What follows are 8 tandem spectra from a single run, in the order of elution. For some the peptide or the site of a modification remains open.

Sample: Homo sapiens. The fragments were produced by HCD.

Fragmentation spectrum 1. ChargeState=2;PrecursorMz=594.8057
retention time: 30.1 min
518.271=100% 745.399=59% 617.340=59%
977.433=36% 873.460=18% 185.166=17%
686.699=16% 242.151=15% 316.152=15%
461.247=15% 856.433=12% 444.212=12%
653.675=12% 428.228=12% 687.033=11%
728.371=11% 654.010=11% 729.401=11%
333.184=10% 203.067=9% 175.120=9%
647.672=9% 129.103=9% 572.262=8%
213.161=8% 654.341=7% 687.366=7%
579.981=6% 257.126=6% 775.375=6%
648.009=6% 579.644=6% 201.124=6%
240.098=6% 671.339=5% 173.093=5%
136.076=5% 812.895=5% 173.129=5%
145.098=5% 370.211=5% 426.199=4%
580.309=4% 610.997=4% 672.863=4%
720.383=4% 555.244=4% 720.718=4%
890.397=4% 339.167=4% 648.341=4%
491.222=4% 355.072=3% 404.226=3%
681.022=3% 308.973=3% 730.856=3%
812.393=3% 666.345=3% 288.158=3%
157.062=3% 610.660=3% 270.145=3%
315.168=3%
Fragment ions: 175.120: y1+ | 404.226: y4+ | 461.247: y5+ | 518.271: y6+ | 617.340: y7+ | 745.399: y8+ | 873.460: y9+ | 203.067: b2+ | 316.152: b3+ | 444.212: b4+ | 671.339: b6+ | 428.228: y9-H2O++ | 426.199: b4-H2O+ | 555.244: b5-NH3+ | 288.158: a3+ | 242.151: int. LQ | 257.126: int. QQ | 370.211: int. LQQ
Possible peptides:
1. SDLQQVGGASAR 99%
Modifications: none
Formula: C47H81N17O19
Calculated mass: 1187.5895 Da
Order not fixed by the main ion series: S1-D2, A9-A11

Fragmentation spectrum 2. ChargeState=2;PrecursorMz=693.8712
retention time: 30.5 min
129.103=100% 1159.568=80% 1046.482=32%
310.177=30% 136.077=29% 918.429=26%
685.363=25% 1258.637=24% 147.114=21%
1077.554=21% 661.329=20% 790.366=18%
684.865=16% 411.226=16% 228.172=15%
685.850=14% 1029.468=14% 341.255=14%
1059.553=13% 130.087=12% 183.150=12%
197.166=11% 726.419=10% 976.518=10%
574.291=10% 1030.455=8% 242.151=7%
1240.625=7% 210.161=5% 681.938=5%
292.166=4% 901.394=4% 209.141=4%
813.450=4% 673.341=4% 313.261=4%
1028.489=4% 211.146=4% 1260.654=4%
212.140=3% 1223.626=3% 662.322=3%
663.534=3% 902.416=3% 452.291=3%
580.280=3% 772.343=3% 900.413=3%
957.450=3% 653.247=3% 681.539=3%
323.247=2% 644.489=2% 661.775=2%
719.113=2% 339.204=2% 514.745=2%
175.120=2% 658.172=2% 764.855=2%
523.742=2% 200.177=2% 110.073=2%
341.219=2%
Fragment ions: 147.114: y1+ | 310.177: y2+ | 411.226: y3+ | 574.291: y4+ | 661.329: y5+ | 790.366: y6+ | 918.429: y7+ | 1046.482: y8+ | 523.742: y8++ | 1159.568: y9+ | 1258.637: y10+ | 228.172: b2+ | 341.255: b3+ | 726.419: b6+ | 813.450: b7+ | 976.518: b8+ | 1077.554: b9+ | 1240.625: b10+ | 129.103: y1-H2O+ | 130.087: y1-NH3+ | 292.166: y2-H2O+ | 900.413: y7-H2O+ | 901.394: y7-NH3+ | 1029.468: y8-NH3+ | 514.745: y8-H2O++ | 210.161: b2-H2O+ | 211.146: b2-NH3+ | 323.247: b3-H2O+ | 452.291: b4-NH3+ | 1059.553: b9-H2O+ | 200.177: a2+ | 313.261: a3+ | 684.865: precursor-H2O++ | 685.363: precursor-NH3++ | 242.151: int. IQ | 341.219: int. VIQ | 136.077: immonium Y
Possible peptides:
1. KVIQQESYTYK 99%
Modifications: none
Formula: C63H99N15O20
Calculated mass: 1385.7191 Da
Order not fixed by the main ion series: none

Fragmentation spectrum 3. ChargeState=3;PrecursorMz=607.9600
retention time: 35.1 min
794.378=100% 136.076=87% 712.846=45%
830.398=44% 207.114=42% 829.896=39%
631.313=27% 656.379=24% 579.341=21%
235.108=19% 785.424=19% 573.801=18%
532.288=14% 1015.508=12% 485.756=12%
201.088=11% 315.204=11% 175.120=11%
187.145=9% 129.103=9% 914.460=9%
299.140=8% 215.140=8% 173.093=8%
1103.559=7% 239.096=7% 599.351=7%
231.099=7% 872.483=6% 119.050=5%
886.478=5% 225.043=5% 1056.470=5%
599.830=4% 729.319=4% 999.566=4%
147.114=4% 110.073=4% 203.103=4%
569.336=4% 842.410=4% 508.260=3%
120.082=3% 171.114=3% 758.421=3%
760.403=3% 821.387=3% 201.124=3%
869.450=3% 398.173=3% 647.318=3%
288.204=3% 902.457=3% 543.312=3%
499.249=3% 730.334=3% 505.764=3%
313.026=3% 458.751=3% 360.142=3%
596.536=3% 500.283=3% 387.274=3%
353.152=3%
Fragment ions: 760.403: y7+ | 573.801: y10++ | 631.313: y11++ | 712.846: y12++ | 794.378: y13++ | 829.896: y14++ | 235.108: b2+ | 398.173: b3+ | 821.387: y14-NH3++ | 207.114: a2+ | 136.076: immonium Y | 830.398: y14++ isotope
Possible peptides:
1. YAYYDTERIGVDLIM 55%

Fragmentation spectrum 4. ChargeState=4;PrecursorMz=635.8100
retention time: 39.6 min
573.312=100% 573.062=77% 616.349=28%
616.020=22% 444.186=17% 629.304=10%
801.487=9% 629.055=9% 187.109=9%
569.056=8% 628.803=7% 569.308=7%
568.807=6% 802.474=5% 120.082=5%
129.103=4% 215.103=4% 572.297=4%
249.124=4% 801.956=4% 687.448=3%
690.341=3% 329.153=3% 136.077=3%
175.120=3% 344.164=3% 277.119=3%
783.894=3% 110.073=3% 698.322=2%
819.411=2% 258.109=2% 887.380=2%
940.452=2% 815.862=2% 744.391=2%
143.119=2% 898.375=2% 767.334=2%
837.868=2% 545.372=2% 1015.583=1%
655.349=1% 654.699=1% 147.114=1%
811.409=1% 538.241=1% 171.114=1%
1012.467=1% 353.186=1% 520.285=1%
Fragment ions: 147.114: y1+ | 698.322: y5+ | 811.409: y6+ | 940.452: y7+ | 129.103: y1-H2O+ | 120.082: immonium F | 136.077: immonium Y
Possible peptides:
1. M(ox)EDFRKYRKMAQELYMEQK 35%
2. MEDFRKYRKM(ox)AQELYMEQK 20%
These differ only in where the modification sits.

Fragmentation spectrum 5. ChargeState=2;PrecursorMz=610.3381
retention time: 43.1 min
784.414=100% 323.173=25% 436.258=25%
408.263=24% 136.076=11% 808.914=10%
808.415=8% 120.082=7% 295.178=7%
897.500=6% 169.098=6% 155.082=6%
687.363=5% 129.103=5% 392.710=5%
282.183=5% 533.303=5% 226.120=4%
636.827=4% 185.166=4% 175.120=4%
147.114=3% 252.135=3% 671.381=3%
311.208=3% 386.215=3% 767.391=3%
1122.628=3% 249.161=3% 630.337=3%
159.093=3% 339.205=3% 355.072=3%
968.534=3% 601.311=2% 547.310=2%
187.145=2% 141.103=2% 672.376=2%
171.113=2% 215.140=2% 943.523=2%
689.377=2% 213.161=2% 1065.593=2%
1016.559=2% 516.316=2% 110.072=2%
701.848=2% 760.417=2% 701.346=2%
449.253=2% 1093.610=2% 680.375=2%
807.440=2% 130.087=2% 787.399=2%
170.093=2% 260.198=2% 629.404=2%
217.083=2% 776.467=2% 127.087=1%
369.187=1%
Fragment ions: 175.120: y1+ | 386.215: y4+ | 630.337: y6+ | 687.363: y7+ | 784.414: y8+ | 392.710: y8++ | 897.500: y9+ | 449.253: y9++ | 968.534: y10+ | 1065.593: y11+ | 155.082: b2+ | 252.135: b3+ | 323.173: b4+ | 436.258: b5+ | 369.187: y4-NH3+ | 767.391: y8-NH3+ | 127.087: a2+ | 295.178: a4+ | 408.263: a5+ | 141.103: int. PA-CO | 169.098: int. PA | 226.120: int. GPA | 282.183: int. PAL | 339.205: int. GPAL | 120.082: immonium F
Possible peptides:
1. PGPALPGPFPGGR 99%
Modifications: none
Formula: C57H86N16O14
Calculated mass: 1218.6509 Da
Order not fixed by the main ion series: P1-G2, P8-F9, P10-G12

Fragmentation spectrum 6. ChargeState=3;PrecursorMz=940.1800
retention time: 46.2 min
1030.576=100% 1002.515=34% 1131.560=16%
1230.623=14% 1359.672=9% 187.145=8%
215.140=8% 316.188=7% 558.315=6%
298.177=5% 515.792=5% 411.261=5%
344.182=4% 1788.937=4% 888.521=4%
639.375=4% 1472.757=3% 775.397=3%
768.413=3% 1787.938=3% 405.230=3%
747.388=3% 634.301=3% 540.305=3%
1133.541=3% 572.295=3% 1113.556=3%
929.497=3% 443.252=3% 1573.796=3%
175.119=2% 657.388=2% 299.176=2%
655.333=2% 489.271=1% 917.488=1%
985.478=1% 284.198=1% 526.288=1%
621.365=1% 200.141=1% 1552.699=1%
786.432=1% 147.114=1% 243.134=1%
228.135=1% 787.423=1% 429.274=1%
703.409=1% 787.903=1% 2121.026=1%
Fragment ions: 147.114: y1+ | 489.271: y4+ | 703.409: y6+ | 1002.515: y9+ | 1131.560: y10+ | 1230.623: y11+ | 1359.672: y12+ | 1472.757: y13+ | 1573.796: y14+ | 1787.938: y16+ | 1113.556: y10-H2O+ | 298.177: int. TLT-H2O | 316.188: int. TLT | 344.182: int. TLE | 429.274: int. TITL | 443.252: int. TLEV | 1788.937: y16+ isotope
Possible peptides:
1. (carb)-IFVKTLTGKTITLEVEPSDTIENVK 90%
Modifications: carbamylation on the N-terminus
Formula: C126H212N30O42
Calculated mass: 2817.5375 Da
Order not fixed by the main ion series: I1-K9, T10-I11, P17-D19, T20-I21, E22-V24

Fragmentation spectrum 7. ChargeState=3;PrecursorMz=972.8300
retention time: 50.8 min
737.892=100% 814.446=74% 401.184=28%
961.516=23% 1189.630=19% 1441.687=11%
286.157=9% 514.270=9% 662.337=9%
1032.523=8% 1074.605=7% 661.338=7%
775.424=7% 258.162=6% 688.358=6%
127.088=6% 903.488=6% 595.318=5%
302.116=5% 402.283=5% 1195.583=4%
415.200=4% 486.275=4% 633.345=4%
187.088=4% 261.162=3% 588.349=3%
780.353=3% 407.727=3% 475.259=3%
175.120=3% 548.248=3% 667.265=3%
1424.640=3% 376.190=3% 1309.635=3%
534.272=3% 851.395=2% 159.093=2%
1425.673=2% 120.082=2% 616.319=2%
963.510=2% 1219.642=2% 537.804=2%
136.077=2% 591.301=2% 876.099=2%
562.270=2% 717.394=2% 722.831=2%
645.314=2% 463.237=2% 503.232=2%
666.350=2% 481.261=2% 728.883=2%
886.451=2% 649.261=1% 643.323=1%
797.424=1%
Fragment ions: 175.120: y1+ | 402.283: y3+ | 588.349: y5+ | 717.394: y6+ | 814.446: y7+ | 407.727: y7++ | 961.516: y8+ | 481.261: y8++ | 1074.605: y9+ | 537.804: y9++ | 1189.630: y10+ | 595.318: y10++ | 688.358: y11++ | 737.892: y12++ | 797.424: y7-NH3+ | 728.883: y12-H2O++ | 258.162: int. VW-CO | 261.162: int. FI | 286.157: int. VW | 302.116: int. WD | 376.190: int. DLF | 401.184: int. VWD | 415.200: int. WDL | 503.232: int. NEKM | 514.270: int. VWDL | 562.270: int. WDLF | 120.082: immonium F | 159.093: immonium W
Possible peptides:
1. (carb)-HSFIINEKMNGKVWDLFPEADKVR 90%
Modifications: carbamylation on the N-terminus
Formula: C132H202N36O37S
Calculated mass: 2915.4752 Da
Order not fixed by the main ion series: H1-K12, A20-D21, K22-V23

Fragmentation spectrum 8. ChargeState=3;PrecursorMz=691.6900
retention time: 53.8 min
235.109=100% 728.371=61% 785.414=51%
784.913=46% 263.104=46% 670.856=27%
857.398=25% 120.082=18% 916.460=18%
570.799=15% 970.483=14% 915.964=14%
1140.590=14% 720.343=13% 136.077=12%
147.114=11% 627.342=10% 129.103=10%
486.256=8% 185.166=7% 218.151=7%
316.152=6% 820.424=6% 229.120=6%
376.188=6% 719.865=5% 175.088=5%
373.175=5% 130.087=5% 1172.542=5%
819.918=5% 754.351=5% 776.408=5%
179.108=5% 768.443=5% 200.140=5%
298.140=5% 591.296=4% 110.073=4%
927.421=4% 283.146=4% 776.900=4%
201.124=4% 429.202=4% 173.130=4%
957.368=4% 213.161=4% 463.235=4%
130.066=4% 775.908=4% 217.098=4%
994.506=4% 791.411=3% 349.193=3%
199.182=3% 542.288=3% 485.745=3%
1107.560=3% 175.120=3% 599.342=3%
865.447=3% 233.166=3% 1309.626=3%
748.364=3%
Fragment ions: 147.114: y1+ | 218.151: y2+ | 349.193: y3+ | 463.235: y4+ | 591.296: y5+ | 720.343: y6+ | 857.398: y7+ | 429.202: y7++ | 970.483: y8+ | 485.745: y8++ | 542.288: y9++ | 1140.590: y10+ | 570.799: y10++ | 627.342: y11++ | 670.856: y12++ | 728.371: y13++ | 784.913: y14++ | 915.964: y16++ | 129.103: y1-H2O+ | 130.087: y1-NH3+ | 200.140: y2-H2O+ | 201.124: y2-NH3+ | 775.908: y14-H2O++ | 229.120: int. ID | 235.109: int. DF-CO | 263.104: int. DF | 298.140: int. IDS-H2O | 316.152: int. IDS | 373.175: int. DSLG | 376.188: int. DFI | 110.073: immonium H | 120.082: immonium F | 776.408: y14-H2O++ isotope | 785.414: y14++ isotope | 916.460: y16++ isotope
Possible peptides:
1. NKDFIDSLGLLHEQNMAK 99%
Modifications: none
Formula: C90H145N25O29S
Calculated mass: 2072.0361 Da
Order not fixed by the main ion series: N1-K2, D3-F4